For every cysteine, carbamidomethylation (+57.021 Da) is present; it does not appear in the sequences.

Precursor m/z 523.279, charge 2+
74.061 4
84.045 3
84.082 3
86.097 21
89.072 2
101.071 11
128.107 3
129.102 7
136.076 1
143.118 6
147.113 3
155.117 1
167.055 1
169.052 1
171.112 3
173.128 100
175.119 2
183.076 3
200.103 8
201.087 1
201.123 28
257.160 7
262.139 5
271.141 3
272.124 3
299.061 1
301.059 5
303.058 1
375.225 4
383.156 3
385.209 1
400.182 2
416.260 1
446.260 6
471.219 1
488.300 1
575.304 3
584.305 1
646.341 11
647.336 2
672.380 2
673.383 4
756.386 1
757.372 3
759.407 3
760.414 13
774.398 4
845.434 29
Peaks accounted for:
y1 147.113
y2 262.139
y3 375.225
y4 446.260
y5 575.304
y6 646.341
y7 774.398
y8 845.434
b2 201.123
y1-H2O 129.102
y7-H2O 756.386
y7-NH3 757.372
a1 74.061
a2 173.128
internal VA-CO 143.118
internal VA 171.112
internal AE-H2O 183.076
internal AQ 200.103
internal AE 201.087
internal AQA 271.141
internal AEA 272.124
internal AEAL 385.209
internal AQAE 400.182
imm(E-H2O) 84.045
imm(K-NH3) 84.082
imm(L/I) 86.097
imm(Q) 101.071
Suggested sequence: TVAQAEALDK - 99%
Mods: none
Chemical formula: C44H76N12O17
Theoretical neutral mass: 1044.5451 Da
Bonds covered: 8 of 9
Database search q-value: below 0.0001
From protein: Adenylate kinase (adk, B8H4F5)
Location: 89-98
Neutral mass: 1044.543 Da
Residues whose order the peaks leave open: T1-V2

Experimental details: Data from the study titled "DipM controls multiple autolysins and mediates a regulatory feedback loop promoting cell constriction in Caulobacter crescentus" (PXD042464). The sample was prepared from Caulobacter vibrioides. Sample details: strain: NA1000 derivative; material: cells; extract: anti-FLAG co-immunoprecipitation after formaldehyde crosslinking. Enzyme used for proteolysis: trypsin. Setup: Q Exactive Plus, HCD.